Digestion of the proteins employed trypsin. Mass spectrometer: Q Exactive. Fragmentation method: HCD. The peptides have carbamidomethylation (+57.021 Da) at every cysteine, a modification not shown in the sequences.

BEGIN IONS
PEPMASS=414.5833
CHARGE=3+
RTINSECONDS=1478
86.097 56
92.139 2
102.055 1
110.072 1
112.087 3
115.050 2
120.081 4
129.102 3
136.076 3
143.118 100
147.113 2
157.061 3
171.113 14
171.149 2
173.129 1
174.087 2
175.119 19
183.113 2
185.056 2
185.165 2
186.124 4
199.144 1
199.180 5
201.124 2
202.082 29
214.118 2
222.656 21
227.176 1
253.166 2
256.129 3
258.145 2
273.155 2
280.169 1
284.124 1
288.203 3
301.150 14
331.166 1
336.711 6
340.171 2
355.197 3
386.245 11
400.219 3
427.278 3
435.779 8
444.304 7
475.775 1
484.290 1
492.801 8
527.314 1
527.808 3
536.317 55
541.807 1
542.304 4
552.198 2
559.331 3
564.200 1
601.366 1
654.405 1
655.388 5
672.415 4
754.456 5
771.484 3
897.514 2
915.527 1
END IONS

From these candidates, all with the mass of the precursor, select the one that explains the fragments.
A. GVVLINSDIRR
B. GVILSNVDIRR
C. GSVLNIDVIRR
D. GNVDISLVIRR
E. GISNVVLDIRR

It's E: GISNVVLDIRR.

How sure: firm, 99%
Fragment annotation: 86.097 L/I immonium; 112.087 R-NH3 immonium; 143.118 a2; 171.113 b2; 171.149 internal VV-CO; 173.129 internal IS-CO; 174.087 internal SN-CO; 175.119 y1; 183.113 internal IS-H2O; 186.124 internal NV-CO; 199.144 internal VV; 201.124 internal IS; 202.082 internal SN; 214.118 internal NV; 222.656 y3^2; 258.145 b3; 280.169 y4^2; 301.150 internal SNV; 336.711 y5^2; 386.245 y6^2; 400.219 internal SNVV; 427.278 y3-NH3; 435.779 y7^2; 444.304 y3; 484.290 y8-NH3^2; 492.801 y8^2; 527.314 y9-H2O^2; 527.808 y9-NH3^2; 536.317 y9^2; 542.304 y4-NH3; 559.331 y4; 654.405 y5-H2O; 655.388 y5-NH3; 672.415 y5; 754.456 y6-NH3; 771.484 y6